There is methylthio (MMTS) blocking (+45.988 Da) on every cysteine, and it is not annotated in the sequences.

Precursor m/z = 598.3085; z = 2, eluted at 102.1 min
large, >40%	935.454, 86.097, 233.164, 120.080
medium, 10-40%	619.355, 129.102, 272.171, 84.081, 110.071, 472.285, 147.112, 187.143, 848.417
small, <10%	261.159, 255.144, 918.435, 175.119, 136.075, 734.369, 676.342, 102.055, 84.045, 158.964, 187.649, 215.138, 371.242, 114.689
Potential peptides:
1. FISNDFTVPR (0.99)
Mods: none; Theoretical neutral mass: 1194.6033 Da; Intensity explained: 78%; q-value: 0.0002; From protein: Regulator of V-ATPase in vacuolar membrane protein 1 (RAV1, P47104); Neutral mass: 1194.602 Da
Peak annotations: y8 935.454; immonium L/I 86.097; a2 233.164; immonium F 120.080; y5 619.355; y2 272.171; y4 472.285; y7 848.417; b2 261.159; y2-NH3 255.144; y8-NH3 918.435; y1 175.119; y3 371.242

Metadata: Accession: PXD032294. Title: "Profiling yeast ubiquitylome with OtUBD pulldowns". The origin of the sample is Saccharomyces cerevisiae. Protein digestion was performed with trypsin. MS instrument: Q Exactive.